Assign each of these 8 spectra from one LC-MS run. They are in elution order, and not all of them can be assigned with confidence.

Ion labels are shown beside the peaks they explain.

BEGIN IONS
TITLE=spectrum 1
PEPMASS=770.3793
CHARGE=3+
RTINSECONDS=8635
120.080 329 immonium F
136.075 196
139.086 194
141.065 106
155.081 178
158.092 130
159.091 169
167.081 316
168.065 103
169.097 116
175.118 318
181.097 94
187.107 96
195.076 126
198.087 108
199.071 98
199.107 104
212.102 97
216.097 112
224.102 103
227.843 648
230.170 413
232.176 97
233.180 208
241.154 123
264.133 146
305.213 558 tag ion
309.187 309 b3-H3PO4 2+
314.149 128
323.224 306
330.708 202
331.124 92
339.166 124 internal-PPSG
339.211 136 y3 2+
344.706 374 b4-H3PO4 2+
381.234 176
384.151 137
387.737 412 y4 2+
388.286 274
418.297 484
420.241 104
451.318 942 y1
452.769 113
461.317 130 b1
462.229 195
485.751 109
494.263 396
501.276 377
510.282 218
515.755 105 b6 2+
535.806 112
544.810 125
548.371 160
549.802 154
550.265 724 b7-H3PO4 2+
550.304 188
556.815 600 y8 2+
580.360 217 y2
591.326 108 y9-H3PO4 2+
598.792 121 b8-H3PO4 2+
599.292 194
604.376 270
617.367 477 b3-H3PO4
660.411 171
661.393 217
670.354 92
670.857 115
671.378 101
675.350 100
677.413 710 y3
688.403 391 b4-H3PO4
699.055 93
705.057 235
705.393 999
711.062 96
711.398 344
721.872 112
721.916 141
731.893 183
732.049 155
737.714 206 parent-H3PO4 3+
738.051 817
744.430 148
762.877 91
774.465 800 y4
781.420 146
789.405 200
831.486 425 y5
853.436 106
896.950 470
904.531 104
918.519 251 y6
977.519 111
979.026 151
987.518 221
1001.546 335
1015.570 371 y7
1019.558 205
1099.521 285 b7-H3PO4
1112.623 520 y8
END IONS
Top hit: [TMTpro]-RSS[Phospho]APFS[Phospho]PPSGPPEK[TMTpro]
Chance of being right: 0.85
Close rivals: [TMTpro]-RS[Phospho]SAPFS[Phospho]PPSGPPEK[TMTpro] 0.15
Theoretical neutral mass: 2308.1151 Da
Cleavages seen: 10 of 14
Observed mass: 2308.116 Da

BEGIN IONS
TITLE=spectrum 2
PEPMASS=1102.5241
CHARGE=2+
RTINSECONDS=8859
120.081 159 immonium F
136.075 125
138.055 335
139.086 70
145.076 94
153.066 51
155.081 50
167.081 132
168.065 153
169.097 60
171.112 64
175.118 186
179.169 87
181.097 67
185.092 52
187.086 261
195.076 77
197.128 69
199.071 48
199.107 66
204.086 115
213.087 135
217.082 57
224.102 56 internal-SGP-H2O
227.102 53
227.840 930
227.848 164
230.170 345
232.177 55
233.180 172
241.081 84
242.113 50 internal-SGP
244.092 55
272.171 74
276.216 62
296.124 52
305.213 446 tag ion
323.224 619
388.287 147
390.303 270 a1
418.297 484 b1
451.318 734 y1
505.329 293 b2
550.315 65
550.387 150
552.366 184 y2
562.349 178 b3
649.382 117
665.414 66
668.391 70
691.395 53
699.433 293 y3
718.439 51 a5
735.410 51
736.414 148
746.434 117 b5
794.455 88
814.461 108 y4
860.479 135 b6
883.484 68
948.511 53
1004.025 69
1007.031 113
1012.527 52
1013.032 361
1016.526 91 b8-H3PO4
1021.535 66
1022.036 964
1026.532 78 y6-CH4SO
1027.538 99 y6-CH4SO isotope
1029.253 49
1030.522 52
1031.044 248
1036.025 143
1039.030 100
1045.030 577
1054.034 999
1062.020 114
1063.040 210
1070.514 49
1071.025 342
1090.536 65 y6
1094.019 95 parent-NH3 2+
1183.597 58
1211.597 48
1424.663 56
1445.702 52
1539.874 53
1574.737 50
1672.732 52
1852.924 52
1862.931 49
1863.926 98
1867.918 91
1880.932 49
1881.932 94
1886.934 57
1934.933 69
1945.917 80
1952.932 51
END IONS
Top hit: [TMTpro]-LSGPSNSS[Phospho]M[Oxidation]EDFTK[TMTpro]
Chance of being right: 0.55
Close rivals: [TMTpro]-LSGPSNS[Phospho]SM[Oxidation]EDFTK[TMTpro] 0.40
Observed mass: 2203.034 Da

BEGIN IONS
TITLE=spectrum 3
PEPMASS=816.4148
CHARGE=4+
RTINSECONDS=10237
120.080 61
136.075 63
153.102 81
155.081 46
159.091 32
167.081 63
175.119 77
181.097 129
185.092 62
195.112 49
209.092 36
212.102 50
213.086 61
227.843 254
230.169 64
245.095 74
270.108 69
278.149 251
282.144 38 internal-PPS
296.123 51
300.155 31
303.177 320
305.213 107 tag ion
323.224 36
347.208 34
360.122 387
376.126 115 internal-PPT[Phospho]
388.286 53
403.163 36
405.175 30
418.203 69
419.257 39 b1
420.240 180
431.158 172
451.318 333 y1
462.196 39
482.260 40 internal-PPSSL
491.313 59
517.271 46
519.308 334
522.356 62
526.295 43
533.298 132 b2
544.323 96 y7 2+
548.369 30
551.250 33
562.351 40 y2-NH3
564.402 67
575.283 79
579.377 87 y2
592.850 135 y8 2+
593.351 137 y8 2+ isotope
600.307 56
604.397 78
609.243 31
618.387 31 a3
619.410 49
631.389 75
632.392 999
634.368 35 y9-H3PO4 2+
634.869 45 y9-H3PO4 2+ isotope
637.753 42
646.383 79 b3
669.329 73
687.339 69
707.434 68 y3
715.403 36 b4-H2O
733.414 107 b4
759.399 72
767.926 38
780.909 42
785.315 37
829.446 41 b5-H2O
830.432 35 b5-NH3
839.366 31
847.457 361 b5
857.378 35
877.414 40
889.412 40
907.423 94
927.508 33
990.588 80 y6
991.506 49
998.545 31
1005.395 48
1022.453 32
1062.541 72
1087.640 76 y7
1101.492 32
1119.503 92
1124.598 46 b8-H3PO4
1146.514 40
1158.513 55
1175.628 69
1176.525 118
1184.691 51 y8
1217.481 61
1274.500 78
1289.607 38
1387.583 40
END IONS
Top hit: [TMTpro]-NNLSNPPT[Phospho]PPSSLPPT[Phospho]PPPSVQQK[TMTpro]
Chance of being right: 0.50
Close rivals: [TMTpro]-NNLSNPPT[Phospho]PPSS[Phospho]LPPTPPPSVQQK[TMTpro] 0.15; [TMTpro]-NNLSNPPT[Phospho]PPS[Phospho]SLPPTPPPSVQQK[TMTpro] 0.10; [TMTpro]-NNLSNPPTPPSS[Phospho]LPPT[Phospho]PPPSVQQK[TMTpro] 0.10; another sequence or form 0.15
Observed mass: 3261.630 Da

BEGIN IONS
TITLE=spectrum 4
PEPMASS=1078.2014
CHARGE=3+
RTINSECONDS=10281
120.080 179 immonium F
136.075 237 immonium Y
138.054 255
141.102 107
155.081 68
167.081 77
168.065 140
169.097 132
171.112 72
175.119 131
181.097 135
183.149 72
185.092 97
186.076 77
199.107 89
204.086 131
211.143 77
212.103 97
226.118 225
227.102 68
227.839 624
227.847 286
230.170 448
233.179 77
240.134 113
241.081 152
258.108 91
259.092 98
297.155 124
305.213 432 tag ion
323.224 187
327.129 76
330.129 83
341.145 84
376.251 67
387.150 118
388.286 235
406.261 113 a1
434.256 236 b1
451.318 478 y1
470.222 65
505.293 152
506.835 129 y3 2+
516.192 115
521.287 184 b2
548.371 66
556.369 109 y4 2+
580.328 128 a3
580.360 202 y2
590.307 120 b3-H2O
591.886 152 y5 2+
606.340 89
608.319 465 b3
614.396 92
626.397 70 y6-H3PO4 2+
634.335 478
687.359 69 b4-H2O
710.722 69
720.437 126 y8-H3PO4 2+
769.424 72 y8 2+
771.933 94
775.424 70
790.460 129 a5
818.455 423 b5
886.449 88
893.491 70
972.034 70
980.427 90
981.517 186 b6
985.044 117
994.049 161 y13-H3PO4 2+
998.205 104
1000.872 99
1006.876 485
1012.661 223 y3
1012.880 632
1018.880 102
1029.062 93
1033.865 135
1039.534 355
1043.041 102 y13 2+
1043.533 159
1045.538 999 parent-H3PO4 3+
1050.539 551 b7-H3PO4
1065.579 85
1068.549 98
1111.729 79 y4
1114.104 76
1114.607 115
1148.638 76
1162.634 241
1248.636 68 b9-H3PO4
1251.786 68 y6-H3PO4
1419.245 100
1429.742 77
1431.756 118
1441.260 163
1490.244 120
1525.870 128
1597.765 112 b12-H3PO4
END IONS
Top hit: [TMTpro]-ESSPLYS[Phospho]PTFSDSTS[Phospho]AVK[TMTpro]EK[TMTpro]
Chance of being right: 0.85
Close rivals: another sequence or form 0.15
Theoretical neutral mass: 3231.5811 Da
Cleavages seen: 12 of 19
Observed mass: 3231.582 Da

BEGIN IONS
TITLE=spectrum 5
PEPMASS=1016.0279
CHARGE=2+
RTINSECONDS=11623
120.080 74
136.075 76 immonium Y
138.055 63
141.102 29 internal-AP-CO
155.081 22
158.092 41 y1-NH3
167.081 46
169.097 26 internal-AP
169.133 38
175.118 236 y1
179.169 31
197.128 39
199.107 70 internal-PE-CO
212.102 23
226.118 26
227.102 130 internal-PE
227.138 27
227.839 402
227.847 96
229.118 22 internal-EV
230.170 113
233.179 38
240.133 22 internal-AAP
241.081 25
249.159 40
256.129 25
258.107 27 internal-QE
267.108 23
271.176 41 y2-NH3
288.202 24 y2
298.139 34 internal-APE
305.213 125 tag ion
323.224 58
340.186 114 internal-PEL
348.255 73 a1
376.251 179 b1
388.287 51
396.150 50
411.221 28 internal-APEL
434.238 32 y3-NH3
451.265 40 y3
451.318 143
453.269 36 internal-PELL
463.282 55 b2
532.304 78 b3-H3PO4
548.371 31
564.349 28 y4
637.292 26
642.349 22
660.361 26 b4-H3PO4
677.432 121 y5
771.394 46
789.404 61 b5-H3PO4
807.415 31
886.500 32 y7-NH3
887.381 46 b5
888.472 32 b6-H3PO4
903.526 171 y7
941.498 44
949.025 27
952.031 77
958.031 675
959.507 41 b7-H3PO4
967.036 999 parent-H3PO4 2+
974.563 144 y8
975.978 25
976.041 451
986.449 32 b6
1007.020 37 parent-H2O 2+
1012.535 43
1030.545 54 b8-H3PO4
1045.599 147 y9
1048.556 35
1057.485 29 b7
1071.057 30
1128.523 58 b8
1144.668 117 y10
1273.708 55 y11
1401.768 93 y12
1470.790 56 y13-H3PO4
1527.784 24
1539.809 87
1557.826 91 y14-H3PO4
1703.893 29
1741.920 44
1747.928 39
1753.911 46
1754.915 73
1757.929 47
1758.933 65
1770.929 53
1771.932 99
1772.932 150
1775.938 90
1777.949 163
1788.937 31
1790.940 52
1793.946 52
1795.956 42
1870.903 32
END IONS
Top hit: [TMTpro]-ASS[Phospho]QEVAAPELLYLR
Chance of being right: 0.99
Theoretical neutral mass: 2030.0410 Da
Cleavages seen: 13 of 14
Observed mass: 2030.041 Da

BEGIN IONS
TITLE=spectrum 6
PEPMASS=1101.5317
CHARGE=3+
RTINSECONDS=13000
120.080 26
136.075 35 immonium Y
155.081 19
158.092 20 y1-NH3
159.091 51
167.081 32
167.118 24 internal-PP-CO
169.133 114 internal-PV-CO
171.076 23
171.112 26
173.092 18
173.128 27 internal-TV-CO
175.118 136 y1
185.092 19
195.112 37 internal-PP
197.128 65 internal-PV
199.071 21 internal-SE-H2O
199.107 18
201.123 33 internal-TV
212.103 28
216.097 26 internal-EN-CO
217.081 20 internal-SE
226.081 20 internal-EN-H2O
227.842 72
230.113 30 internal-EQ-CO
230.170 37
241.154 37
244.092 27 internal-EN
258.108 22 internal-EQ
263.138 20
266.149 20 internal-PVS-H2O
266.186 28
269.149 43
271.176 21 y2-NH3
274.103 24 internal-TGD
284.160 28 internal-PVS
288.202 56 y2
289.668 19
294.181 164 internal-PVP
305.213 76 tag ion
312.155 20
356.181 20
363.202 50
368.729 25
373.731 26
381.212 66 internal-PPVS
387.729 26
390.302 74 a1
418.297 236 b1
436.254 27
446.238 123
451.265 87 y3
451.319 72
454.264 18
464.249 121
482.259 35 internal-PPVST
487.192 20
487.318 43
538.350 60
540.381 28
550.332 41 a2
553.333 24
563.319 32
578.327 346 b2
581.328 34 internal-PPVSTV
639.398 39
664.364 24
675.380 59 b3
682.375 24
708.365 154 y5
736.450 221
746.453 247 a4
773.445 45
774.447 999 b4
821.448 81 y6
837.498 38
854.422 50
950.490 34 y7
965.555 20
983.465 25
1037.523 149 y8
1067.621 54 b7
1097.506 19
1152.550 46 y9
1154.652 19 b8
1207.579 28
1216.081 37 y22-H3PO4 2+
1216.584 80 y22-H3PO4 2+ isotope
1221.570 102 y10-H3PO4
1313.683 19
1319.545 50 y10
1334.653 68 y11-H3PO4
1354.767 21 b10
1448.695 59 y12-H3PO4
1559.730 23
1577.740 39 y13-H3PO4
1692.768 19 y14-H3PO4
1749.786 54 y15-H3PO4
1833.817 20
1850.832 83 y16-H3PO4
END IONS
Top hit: [TMTpro]-IC[Carbamidomethyl]PVPPVSTVTGDENIS[Phospho]DSEIEQYLR
Chance of being right: 0.99
Theoretical neutral mass: 3301.5750 Da
Cleavages seen: 16 of 25
Observed mass: 3301.573 Da

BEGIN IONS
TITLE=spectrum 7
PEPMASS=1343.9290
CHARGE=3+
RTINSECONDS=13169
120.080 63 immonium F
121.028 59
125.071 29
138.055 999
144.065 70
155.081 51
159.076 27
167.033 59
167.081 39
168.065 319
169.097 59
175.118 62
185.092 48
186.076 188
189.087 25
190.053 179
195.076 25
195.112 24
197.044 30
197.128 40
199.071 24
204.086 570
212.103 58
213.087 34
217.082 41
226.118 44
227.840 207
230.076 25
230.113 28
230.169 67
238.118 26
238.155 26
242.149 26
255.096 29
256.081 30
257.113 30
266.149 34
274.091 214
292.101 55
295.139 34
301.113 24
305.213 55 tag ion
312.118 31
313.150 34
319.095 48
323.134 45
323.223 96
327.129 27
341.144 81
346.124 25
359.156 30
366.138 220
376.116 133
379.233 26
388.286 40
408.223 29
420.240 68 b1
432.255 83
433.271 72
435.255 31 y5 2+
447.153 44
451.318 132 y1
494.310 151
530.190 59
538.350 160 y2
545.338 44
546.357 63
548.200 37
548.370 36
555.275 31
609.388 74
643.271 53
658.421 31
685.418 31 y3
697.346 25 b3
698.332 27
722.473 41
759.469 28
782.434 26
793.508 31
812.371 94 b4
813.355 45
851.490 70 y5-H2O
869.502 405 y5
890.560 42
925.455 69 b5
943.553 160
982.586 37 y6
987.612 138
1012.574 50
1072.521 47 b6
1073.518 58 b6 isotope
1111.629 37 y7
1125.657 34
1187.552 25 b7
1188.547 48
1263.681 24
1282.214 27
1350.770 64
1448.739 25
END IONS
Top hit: [TMTpro]-DYNDLFDGDDM[Oxidation]S[Phospho]NAGDFLNDNAVEIPSFSK[TMTpro]
Chance of being right: 0.90
Theoretical neutral mass: 4028.7796 Da
Cleavages seen: 12 of 29
Observed mass: 4028.765 Da

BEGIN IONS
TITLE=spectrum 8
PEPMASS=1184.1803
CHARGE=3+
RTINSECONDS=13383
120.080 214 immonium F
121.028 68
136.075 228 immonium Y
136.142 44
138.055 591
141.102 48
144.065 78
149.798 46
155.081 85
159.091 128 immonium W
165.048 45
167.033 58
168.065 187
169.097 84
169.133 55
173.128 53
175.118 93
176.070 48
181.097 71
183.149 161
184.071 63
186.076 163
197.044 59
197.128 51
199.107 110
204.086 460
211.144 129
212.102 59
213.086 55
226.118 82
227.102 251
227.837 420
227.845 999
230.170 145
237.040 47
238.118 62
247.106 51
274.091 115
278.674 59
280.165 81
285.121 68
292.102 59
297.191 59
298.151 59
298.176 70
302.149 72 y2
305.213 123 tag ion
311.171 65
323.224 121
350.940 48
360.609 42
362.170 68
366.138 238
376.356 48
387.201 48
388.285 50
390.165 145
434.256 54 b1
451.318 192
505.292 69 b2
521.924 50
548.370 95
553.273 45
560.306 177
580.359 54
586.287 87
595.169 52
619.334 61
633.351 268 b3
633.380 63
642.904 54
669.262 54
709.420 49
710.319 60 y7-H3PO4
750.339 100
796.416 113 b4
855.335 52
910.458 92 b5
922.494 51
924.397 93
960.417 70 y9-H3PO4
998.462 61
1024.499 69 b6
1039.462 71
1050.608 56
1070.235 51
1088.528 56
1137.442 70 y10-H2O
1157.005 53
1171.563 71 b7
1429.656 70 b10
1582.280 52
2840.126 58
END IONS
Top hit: [TMTpro]-EAQYNNFSGNS[Phospho]LPEYPTVPSYPGS[Phospho]GQWP
Chance of being right: 0.35
Close rivals: [TMTpro]-EAQYNNFSGNS[Phospho]LPEYPTVPS[Phospho]YPGSGQWP 0.15; [TMTpro]-EAQYNNFSGNSLPEYPT[Phospho]VPSYPGS[Phospho]GQWP 0.10; [TMTpro]-EAQYNNFS[Phospho]GNSLPEYPTVPSYPGS[Phospho]GQWP 0.05; another sequence or form 0.35
Observed mass: 3549.519 Da

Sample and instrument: In terms of species, the sample is from Homo sapiens. The sample: method: TMTpro 18-plex, Orbitrap HCD MS2. The proteins underwent trypsin digestion. These are HCD spectra.